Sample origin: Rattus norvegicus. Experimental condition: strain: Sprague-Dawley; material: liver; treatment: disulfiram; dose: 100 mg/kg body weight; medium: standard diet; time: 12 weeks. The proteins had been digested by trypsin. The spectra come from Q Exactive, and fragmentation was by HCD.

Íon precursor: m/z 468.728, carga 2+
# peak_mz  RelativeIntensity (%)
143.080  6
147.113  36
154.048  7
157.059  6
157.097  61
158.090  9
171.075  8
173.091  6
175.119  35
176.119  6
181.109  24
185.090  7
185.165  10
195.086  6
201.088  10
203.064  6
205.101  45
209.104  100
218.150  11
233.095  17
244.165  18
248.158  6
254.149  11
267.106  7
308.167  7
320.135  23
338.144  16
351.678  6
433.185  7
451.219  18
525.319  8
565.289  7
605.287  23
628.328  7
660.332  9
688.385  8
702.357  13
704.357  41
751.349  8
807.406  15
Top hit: TMVSQQDK
How sure: 0.90
PTMs: none
Elemental formula: C37H65N11O15S
Monoisotopic mass: 935.4382 Da
Matched intensity: 24%
Cleavages seen: 3 of 7
Observed mass: 935.441 Da
Residues whose order the peaks leave open: T1-M2, S4-D7
Peak labels: [(147.113, "y1"), (605.287, "y5"), (704.357, "y6"), (233.095, "b2"), (205.101, "a2")]